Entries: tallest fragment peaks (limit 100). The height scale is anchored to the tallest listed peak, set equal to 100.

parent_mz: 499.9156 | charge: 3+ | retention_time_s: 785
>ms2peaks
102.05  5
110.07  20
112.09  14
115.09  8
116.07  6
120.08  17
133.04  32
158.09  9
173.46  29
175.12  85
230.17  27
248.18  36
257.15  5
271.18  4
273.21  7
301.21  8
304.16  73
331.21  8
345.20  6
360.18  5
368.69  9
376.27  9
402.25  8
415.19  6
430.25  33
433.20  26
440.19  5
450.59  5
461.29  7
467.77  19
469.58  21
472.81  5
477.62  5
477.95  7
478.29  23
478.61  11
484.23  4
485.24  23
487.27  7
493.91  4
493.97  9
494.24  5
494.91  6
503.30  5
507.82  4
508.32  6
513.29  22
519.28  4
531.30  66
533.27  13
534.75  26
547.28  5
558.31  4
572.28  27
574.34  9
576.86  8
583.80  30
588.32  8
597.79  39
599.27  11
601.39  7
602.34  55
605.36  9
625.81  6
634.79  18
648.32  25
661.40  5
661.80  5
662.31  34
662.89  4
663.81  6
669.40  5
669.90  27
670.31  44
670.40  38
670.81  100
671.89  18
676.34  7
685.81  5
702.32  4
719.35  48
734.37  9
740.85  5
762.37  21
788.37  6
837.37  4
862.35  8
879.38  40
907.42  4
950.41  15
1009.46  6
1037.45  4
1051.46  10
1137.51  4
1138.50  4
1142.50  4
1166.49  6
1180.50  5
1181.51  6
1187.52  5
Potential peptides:
- (tmt)-AETAC(cam)FREER [0.99]
Elemental formula: C59[13C]4H101N18[15N]O21S; Bonds covered: 8 of 9; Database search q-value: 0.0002
Explained peaks: 102.05: imm E | 112.09: imm R-NH3 | 120.08: imm F | 133.04: imm C(cam) | 158.09: y(1)-NH3 | 175.12: y(1) | 230.17: intact tag | 273.21: a(1) | 301.21: b(1) | 304.16: y(2) | 360.18: y(5)-NH3++ | 368.69: y(5)++ | 402.25: a(2) | 415.19: y(3)-H2O | 430.25: b(2) | 433.20: y(3) | 440.19: y(6)-NH3++ | 484.23: y(7)++ | 493.91: parent-H2O+++ | 494.24: parent-NH3+++ | 503.30: a(3) | 513.29: b(3)-H2O | 531.30: b(3) | 533.27: b(7)++ | 534.75: y(8)++ | 572.28: y(4)-NH3 | 574.34: a(4) | 597.79: b(8)++ | 599.27: y(9)++ | 602.34: b(4) | 662.31: b(9)++ | 719.35: y(5)-NH3 | 734.37: a(5) | 762.37: b(5) | 879.38: y(6)-NH3 | 950.41: y(7)-NH3 | 1051.46: y(8)-NH3 | 1180.50: y(9)-NH3 | 1181.51: y(9)-NH3 M+1

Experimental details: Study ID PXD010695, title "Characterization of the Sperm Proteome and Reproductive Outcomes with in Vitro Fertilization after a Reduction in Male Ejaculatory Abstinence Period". The sample was prepared from Homo sapiens. Sample conditions: material: sperm from semen; clinical group: normal. Proteins were subjected to digestion with trypsin. For these measurements the instrument was Orbitrap Fusion and fragmentation was done by HCD.